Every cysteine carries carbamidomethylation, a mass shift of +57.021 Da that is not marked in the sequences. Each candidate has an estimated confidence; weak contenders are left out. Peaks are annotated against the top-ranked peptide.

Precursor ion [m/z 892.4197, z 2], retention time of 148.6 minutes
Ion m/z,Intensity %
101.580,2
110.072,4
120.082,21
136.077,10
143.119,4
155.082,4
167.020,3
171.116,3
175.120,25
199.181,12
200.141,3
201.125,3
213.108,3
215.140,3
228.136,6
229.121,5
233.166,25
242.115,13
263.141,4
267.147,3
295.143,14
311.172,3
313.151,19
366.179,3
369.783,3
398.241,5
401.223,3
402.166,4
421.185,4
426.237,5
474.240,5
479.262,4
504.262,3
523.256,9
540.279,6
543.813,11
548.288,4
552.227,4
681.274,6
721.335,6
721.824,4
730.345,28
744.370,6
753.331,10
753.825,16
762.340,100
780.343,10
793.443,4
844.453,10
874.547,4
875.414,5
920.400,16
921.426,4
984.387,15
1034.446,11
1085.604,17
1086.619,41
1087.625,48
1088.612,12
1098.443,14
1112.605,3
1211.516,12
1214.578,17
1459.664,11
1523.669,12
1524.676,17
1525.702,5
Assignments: 175.12 = y(1) | 421.19 = y(3) | 552.23 = y(4) | 681.27 = y(5) | 780.34 = y(6) | 984.39 = y(8) | 1098.44 = y(9) | 1211.52 = y(10) | 1523.67 = y(14) | 762.34 = y(14)^2 | 920.40 = y(8)-CH4SO | 1034.45 = y(9)-CH4SO | 1459.66 = y(14)-CH4SO | 730.35 = y(14)-CH4SO^2 | 753.33 = y(14)-H2O^2 | 753.83 = y(14)-NH3^2 | 1214.58 = b(12)-H2O | 233.17 = a(2) | 242.12 = int PGS | 313.15 = int PGSA | 426.24 = int PGSAL | 540.28 = int PGSALN | 120.08 = imm. F | 1524.68 = y(14) M+1
Top hit: FIPGSALNGM[Oxidation]VEMMDR
Match confidence: 99%
Mods: oxidation on M10
Mass error: +8.2 ppm
Intensity explained: 57%
Protein match: Isoleucine--tRNA ligase, mitochondrial (IARS2, Q9NSE4)

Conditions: The sample analysed here came from Homo sapiens. Experimental condition: method: Q Exactive, LC-MS/MS. Proteins were cut into peptides with trypsin. Fragment ions were generated by HCD.